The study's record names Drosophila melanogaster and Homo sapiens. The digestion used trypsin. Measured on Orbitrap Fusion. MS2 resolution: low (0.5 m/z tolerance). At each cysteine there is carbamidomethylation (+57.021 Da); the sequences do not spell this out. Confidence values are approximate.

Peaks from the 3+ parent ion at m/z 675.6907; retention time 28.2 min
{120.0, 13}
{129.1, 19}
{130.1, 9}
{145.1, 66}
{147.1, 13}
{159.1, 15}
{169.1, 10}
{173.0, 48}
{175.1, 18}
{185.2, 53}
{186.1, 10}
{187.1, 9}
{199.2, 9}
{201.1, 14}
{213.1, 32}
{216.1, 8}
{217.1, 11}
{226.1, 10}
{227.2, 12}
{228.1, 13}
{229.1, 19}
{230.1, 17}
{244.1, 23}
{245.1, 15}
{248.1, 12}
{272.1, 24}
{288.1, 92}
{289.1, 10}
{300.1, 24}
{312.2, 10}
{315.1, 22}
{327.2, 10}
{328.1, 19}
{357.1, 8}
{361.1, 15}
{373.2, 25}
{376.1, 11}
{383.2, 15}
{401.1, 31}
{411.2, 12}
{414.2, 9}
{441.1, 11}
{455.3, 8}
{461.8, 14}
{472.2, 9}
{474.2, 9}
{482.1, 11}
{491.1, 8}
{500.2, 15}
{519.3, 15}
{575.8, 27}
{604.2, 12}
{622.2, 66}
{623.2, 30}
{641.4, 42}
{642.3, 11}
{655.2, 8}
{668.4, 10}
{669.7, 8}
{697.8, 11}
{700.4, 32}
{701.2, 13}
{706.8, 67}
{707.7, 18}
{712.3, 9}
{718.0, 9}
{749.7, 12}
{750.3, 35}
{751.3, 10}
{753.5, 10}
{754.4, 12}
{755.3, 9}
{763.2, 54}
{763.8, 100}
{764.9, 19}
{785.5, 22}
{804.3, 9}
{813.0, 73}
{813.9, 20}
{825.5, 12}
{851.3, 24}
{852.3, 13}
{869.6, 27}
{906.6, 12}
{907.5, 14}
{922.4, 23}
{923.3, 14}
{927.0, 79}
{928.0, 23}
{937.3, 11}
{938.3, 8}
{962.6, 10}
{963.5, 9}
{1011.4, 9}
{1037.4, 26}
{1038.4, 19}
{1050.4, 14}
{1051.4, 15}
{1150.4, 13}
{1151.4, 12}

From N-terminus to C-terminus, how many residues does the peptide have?
The peptide has 18 residues.

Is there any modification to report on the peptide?
Nope.

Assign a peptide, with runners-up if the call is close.
- TADLVLMMLDATKPNVHR (prob. 99%)

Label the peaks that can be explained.
145.1 a2, 173.0 b2, 175.1 y1, 288.1 b3, 401.1 b4, 411.2 y3, 482.1 b5-18, 500.2 b5, 519.3 y9(2+), 575.8 y10(2+), 604.2 y5-18, 622.2 y5, 623.2 y5 iso1, 641.4 y11(2+), 706.8 y12(2+), 750.3 y6, 751.3 y6 iso1, 763.8 y13(2+), 813.0 y14(2+), 851.3 y7, 852.3 y7 iso1, 869.6 y15(2+), 922.4 y8, 923.3 y8 iso1, 927.0 y16(2+), 962.6 y17(2+), 1037.4 y9, 1038.4 y9 iso1, 1150.4 y10, 1151.4 y10 iso1

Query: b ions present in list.
b2, b3, b4 and b5.

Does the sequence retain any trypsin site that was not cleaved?
Zero.

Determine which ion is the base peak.
The ion y13(2+) accounts for m/z 763.8: the last 13 residues (LMMLDATKPNVHR), charge 2+.

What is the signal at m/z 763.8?
The peak at m/z 763.8 is y13(2+): the last 13 residues (LMMLDATKPNVHR), charge 2+.